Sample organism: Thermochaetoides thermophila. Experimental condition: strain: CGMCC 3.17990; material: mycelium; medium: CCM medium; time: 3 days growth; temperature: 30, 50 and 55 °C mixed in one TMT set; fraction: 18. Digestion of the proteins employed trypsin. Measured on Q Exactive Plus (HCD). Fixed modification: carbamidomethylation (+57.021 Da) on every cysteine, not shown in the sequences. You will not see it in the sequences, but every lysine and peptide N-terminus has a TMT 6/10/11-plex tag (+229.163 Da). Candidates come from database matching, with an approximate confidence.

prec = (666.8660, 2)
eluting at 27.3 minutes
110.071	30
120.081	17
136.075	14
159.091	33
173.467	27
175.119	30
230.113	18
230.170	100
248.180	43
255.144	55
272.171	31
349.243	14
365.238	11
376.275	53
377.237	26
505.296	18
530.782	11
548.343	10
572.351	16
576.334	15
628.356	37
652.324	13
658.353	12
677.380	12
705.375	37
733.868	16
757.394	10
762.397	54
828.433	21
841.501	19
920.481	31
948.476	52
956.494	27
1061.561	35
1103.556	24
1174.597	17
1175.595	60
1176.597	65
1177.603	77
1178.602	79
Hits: {"FQAEGWLPR": "secure"}
Modifications: only the fixed ones | Calculated monoisotopic mass: 1331.7189 Da | Intensity explained: 53% | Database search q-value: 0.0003 | Species: Chaetomium thermophilum
Fragment ions: 120.081 = Imm-F, 159.091 = Imm-W, 175.119 = y1, 230.170 = intact tag, 255.144 = y2-NH3, 272.171 = y2, 349.243 = a1, 377.237 = b1, 505.296 = b2, 548.343 = a3, 576.334 = b3, 628.356 = y5, 658.353 = p-NH3++, 677.380 = a4, 705.375 = b4, 757.394 = y6, 762.397 = b5, 828.433 = y7, 920.481 = a6, 948.476 = b6, 956.494 = y8, 1061.561 = b7